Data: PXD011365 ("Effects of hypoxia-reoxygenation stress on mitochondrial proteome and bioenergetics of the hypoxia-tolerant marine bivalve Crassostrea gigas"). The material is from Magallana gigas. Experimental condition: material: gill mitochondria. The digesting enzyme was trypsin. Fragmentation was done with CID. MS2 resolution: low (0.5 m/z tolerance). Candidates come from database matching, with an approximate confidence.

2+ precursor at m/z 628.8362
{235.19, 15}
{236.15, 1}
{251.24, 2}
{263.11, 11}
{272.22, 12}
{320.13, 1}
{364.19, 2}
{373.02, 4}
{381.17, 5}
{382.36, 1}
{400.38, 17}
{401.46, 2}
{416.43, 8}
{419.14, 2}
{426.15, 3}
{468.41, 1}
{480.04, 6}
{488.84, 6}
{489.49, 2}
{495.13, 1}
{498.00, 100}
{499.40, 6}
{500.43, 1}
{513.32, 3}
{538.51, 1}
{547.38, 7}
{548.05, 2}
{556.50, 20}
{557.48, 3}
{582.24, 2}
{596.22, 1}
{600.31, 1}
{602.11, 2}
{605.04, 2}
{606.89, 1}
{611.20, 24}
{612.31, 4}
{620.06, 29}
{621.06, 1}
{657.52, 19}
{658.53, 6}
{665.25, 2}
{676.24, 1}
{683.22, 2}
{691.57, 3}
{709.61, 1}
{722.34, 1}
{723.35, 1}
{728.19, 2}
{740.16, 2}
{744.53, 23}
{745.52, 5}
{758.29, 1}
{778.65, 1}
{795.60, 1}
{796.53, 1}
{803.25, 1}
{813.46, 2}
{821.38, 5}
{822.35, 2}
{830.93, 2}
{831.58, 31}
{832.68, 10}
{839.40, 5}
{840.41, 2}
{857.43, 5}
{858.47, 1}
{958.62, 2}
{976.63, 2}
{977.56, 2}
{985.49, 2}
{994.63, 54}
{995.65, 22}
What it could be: {"YVYSSTGVKPR": "confident, 99%"}
PTMs: none | Calculated monoisotopic mass: 1255.6561 Da | Precursor error: +1.4 ppm | Intensity explained: 79% | Backbone bonds with an ion: 9 of 10 | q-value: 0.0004 | Neutral mass: 1255.658 Da | Residues the ladder does not order: P10-R11
Peak annotations: [(272.22, "y2"), (400.38, "y3"), (499.40, "y4"), (556.50, "y5"), (657.52, "y6"), (744.53, "y7"), (831.58, "y8"), (416.43, "y8^2"), (994.63, "y9"), (498.00, "y9^2"), (547.38, "y10^2"), (263.11, "b2"), (426.15, "b3"), (513.32, "b4"), (857.43, "b8"), (985.49, "b9"), (813.46, "y8-H2O"), (976.63, "y9-H2O"), (839.40, "b8-H2O"), (235.19, "a2"), (620.06, "precursor-H2O^2"), (401.46, "y3 iso1"), (500.43, "y4 iso1"), (557.48, "y5 iso1"), (658.53, "y6 iso1"), (745.52, "y7 iso1"), (832.68, "y8 iso1"), (840.41, "b8-H2O iso1"), (858.47, "b8 iso1"), (995.65, "y9 iso1")]